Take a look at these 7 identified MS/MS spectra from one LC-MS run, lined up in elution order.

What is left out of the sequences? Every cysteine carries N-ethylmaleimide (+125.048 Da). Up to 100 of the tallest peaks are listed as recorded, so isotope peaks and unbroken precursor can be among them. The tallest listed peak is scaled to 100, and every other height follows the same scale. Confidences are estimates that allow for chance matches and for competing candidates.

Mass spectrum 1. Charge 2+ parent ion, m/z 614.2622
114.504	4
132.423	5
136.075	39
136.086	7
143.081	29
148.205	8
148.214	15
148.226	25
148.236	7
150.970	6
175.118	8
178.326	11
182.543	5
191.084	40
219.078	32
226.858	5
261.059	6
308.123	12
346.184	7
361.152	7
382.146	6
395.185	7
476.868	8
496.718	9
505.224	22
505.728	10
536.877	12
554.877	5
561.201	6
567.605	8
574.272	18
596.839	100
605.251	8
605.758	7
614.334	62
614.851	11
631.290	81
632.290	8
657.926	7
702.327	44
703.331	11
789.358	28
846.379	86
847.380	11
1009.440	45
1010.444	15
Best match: SMYGSAGGGNGGGR, probability 0.99
Molecular formula: C47H74N18O19S
Monoisotopic mass: 1226.5098 Da
Matched intensity: 61%
Cleavages seen: 8 of 13
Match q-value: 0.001
Source protein: BY PROTMAP: gi|472587258|gb|EMS24757.1| protein AIR1/2 [Rhodosporidium toruloides NP11] gi|647401185|emb|CDR47257.1| RHTO0S14e01156g1_1 [Rhodosporidium toruloides] (FGENESH: predicted gene_2.548, A0A0K3C9E8)
Residues: 562-575
Order not shown by the fragments: S1-M2, G8-N10
Ion assignments:
846.379	y11
631.290	y8
1009.440	y12
702.327	y9
191.084	a2
136.075	immonium Y
219.078	b2
789.358	y10
505.224	y12^2
574.272	y7
1010.444	y12 13C
308.123	internal YGS
847.380	y11 13C
703.331	y9 13C
505.728	y12^2 13C
496.718	y12-17^2
605.251	prec-18^2
175.118	y1
632.290	y8 13C
605.758	prec-18^2 13C
346.184	y4
395.185	y10^2
382.146	b3

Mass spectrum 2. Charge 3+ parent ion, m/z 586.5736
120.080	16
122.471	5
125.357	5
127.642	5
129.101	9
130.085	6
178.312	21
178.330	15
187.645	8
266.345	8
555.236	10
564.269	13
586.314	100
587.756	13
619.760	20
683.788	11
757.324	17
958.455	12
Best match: EDFQERDDENWM(ox)K, probability 0.90
Molecular formula: C73H104N20O29S
Monoisotopic mass: 1756.6999 Da
Matched intensity: 35%
Cleavages seen: 4 of 12
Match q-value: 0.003
Order not shown by the fragments: E1-D2, R6-K13
Ion assignments:
619.760	y9^2
757.324	y11^2
120.080	immonium F
587.756	y9-64^2
683.788	y10^2
555.236	y8^2
129.101	y1-18
130.085	y1-17

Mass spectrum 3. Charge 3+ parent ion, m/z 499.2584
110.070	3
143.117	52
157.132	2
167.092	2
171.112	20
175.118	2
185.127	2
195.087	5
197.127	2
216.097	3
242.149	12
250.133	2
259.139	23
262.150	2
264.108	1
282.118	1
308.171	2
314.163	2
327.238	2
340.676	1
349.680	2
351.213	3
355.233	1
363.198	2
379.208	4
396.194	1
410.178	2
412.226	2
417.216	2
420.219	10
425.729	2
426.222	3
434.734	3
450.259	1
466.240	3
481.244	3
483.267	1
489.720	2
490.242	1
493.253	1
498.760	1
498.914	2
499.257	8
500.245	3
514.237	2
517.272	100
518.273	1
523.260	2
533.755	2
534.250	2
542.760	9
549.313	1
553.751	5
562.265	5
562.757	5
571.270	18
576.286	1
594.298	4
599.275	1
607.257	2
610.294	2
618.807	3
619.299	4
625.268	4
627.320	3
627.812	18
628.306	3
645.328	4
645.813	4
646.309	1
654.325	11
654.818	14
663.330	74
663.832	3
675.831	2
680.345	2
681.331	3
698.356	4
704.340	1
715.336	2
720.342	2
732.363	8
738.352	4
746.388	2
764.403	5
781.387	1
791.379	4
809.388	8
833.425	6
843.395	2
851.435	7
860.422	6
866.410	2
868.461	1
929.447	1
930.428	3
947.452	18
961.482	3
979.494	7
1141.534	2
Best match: GLALGHSQSQPGTSR, probability 0.99
Molecular formula: C61H102N22O22
Monoisotopic mass: 1494.7539 Da
Matched intensity: 85%
Cleavages seen: 13 of 14
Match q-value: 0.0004
Order not shown by the fragments: G1-L2
Ion assignments:
517.272	y5
663.330	y13^2
143.117	a2
259.139	y5^2
171.112	b2
627.812	y12^2
947.452	y9
571.270	y11^2
654.818	y13-17^2
242.149	b3
654.325	y13-18^2
420.219	y4
542.760	y10^2
732.363	y7
499.257	prec^3
851.435	b9
979.494	b10
860.422	y8
833.425	b9-18
195.087	internal GH
764.403	b8
562.265	y11-18^2
562.757	y11-17^2
379.208	internal ALGH
645.328	y6
619.299	y12-17^2
628.306	y6-17
618.807	y12-18^2
663.832	y13^2 13C
930.428	y9-17
481.244	b10-18^2
961.482	b10-18
110.070	immonium H
627.320	y6-18
426.222	b9^2
216.097	internal SQ
363.198	y3
533.755	y10-18^2
157.132	internal LA-28
715.336	y7-17
175.118	y1
410.178	internal GHSQ
308.171	internal LGH
314.163	y6-18^2
843.395	y8-17
746.388	b8-18
250.133	y5-18^2
167.092	internal GH-28
262.150	y2
417.216	b9-18^2
1141.534	y11
327.238	a4
534.250	y10-17^2
185.127	internal LA
518.273	y5 13C
282.118	internal GHS
493.253	prec-18^3
355.233	b4
549.313	b6
264.108	internal GHS-18
929.447	y9-18

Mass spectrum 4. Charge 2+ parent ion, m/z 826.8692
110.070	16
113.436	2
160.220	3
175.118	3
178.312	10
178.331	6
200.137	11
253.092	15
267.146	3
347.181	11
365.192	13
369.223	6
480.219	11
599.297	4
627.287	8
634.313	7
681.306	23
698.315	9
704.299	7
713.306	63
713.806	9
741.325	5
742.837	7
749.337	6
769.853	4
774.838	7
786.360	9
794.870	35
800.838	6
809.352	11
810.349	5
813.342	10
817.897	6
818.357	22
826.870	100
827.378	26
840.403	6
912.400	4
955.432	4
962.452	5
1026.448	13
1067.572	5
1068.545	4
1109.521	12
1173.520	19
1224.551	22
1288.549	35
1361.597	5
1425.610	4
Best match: NLHDFNVDM(ox)STTSR, probability 0.99
Molecular formula: C67H105N21O26S
Monoisotopic mass: 1651.7260 Da
Matched intensity: 85%
Cleavages seen: 9 of 13
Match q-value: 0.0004
Order not shown by the fragments: M9-S13
Ion assignments:
826.870	prec^2
713.306	y12^2
1288.549	y11
794.870	prec-64^2
827.378	prec^2 13C
681.306	y12-64^2
1224.551	y11-64
818.357	prec-17^2
1173.520	y10
110.070	immonium H
253.092	internal HD
365.192	b3
1026.448	y9
1109.521	y10-64
347.181	b3-18
480.219	b4
200.137	a2
813.342	y7
698.315	y6
713.806	y12^2 13C
627.287	b5
704.299	y12-18^2
634.313	y6-64
840.403	b7
749.337	y7-64
962.452	y9-64
741.325	b6
955.432	b8
912.400	y8
769.853	y13^2
599.297	a5
1425.610	y12
175.118	y1

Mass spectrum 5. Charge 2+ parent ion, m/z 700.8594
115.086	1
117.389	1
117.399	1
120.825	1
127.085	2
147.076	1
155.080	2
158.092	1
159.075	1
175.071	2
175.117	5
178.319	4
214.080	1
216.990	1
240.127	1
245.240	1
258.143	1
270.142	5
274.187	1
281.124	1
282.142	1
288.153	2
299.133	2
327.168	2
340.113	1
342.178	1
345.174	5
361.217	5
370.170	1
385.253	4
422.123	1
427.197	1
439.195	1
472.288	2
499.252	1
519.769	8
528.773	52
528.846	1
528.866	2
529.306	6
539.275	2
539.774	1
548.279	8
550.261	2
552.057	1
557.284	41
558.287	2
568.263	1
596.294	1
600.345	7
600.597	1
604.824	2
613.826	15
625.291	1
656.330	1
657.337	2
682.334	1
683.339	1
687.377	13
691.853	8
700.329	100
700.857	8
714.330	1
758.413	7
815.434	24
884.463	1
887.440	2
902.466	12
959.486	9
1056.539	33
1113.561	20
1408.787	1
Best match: SSLGPGSGASAGSPLR, probability 0.99
Molecular formula: C57H97N19O22
Monoisotopic mass: 1399.7056 Da
Matched intensity: 68%
Cleavages seen: 14 of 15
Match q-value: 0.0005
Source protein: Myosin-binding domain-containing protein (FGENESH: predicted gene_2.281, A0A0K3CDJ2)
Residues: 399-414
Order not shown by the fragments: P14-L15
Ion assignments:
528.773	y12^2
557.284	y13^2
1056.539	y12
815.434	y9
1113.561	y13
613.826	y14^2
687.377	y7
902.466	y10
959.486	y11
691.853	prec-18^2
700.857	prec^2
519.769	y12-18^2
548.279	y13-18^2
758.413	y8
600.345	y6
529.306	y5
270.142	b3-18
345.174	b4
175.117	y1
385.253	y3
299.133	internal GPGS
604.824	y14-18^2
327.168	b4-18
175.071	b2
657.337	y15^2
127.085	internal GP-28
288.153	b3
472.288	y4
155.080	internal GP
625.291	b8-18
499.252	b6
884.463	y10-18
370.170	internal PGSGA
147.076	a2
159.075	internal AS
258.143	internal SLG
158.092	y1-17

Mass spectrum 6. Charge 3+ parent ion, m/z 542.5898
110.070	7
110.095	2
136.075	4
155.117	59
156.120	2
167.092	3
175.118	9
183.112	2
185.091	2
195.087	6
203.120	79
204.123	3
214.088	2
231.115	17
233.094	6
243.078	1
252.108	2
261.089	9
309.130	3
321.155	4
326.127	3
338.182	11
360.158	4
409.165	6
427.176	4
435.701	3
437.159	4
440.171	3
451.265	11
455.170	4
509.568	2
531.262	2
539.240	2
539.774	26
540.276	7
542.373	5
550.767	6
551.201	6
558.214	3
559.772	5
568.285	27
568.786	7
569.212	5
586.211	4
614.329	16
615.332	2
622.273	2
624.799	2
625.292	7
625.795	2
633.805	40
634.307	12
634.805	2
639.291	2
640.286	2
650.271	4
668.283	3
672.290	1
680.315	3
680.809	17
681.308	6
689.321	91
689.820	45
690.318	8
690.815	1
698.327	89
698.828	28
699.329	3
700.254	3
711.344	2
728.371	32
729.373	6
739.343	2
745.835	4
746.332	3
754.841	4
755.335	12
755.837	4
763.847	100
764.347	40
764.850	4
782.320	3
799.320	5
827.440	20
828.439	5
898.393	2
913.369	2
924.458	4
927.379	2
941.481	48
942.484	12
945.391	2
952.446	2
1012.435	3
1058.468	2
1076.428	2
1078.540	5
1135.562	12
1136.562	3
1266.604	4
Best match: VMEMGHNVNYLYR, probability 0.99
Molecular formula: C71H108N20O20S2
Monoisotopic mass: 1624.7490 Da
Matched intensity: 83%
Cleavages seen: 12 of 12
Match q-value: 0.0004
Order not shown by the fragments: none
Ion assignments:
763.847	y12^2
689.321	y11-18^2
698.327	y11^2
203.120	a2
941.481	y7
689.820	y11-18^2 13C
633.805	y10^2
764.347	y12^2 13C
728.371	y5
698.828	y11^2 13C
568.285	y9^2
539.774	y8^2
827.440	y6
231.115	b2
614.329	y4
634.307	y10^2 13C
1135.562	y9
942.484	y7 13C
755.335	y12-17^2
451.265	y3
338.182	y2
175.118	y1
261.089	internal ME
690.318	y11-18^2 13C2
568.786	y9^2 13C
110.070	immonium H
540.276	y8^2 13C
625.292	y10-17^2
233.094	internal ME-28
195.087	internal GH
729.373	y5 13C
799.320	b7
1078.540	y8
828.439	y6 13C
559.772	y9-17^2
360.158	b3
455.170	internal EMGH
136.075	immonium Y
764.850	y12^2 13C2
1266.604	y10
755.837	y12-17^2 13C
754.841	y12-18^2
924.458	y7-17
321.155	y2-17
699.329	y11^2 13C2
1136.562	y9 13C
204.123	a2 13C
326.127	internal MGH
1012.435	b9
167.092	internal GH-28
309.130	internal GHN
440.171	internal MGHN
711.344	y5-17
531.262	y8-17^2
898.393	b8
625.795	y10-17^2 13C
615.332	y4 13C
252.108	internal HN
634.805	y10^2 13C2
509.568	y12^3
243.078	internal ME-18
690.815	y11-18^2 13C3

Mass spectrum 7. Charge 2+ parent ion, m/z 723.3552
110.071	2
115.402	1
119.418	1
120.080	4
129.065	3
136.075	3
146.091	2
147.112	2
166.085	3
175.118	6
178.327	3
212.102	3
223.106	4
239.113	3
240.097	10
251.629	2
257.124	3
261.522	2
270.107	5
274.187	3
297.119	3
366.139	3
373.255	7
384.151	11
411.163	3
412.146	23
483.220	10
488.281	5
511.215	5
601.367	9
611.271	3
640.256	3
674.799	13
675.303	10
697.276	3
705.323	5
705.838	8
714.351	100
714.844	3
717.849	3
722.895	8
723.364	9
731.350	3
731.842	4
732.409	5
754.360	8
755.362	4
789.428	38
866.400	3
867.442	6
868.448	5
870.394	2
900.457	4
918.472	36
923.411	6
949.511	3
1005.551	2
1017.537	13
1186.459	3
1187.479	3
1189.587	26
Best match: QQGDVEGMLDVVR, probability 0.99
Molecular formula: C59H100N18O22S
Monoisotopic mass: 1444.6980 Da
Matched intensity: 63%
Cleavages seen: 10 of 12
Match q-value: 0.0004
Order not shown by the fragments: G3-D4
Ion assignments:
714.351	prec-18^2
789.428	y7
918.472	y8
1189.587	y11
412.146	b4-17
1017.537	y9
240.097	b2-17
601.367	y5
373.255	y3
175.118	y1
511.215	b5-17
488.281	y4
732.409	y6
900.457	y8-18
411.163	b4-18
239.113	b2-18
640.256	b6-17
297.119	b3-17
257.124	b2
697.276	b7-17
274.187	y2

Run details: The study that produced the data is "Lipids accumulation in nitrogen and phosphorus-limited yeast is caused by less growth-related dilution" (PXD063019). Organisms in this study: Yarrowia lipolytica and Rhodotorula toruloides. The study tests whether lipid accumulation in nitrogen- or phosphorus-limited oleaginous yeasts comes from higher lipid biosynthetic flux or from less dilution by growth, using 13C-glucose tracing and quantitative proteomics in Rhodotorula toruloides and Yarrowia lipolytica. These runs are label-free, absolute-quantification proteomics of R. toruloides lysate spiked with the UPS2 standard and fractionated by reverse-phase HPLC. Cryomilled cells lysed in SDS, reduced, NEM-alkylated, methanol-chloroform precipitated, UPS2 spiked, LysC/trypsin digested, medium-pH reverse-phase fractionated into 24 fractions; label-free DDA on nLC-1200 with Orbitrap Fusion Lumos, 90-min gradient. Conditions of this sample: strain: IFO0880; material: cells; method: label-free data-dependent acquisition, Orbitrap Fusion Lumos. Digestion enzyme: trypsin. Fragmentation | HCD.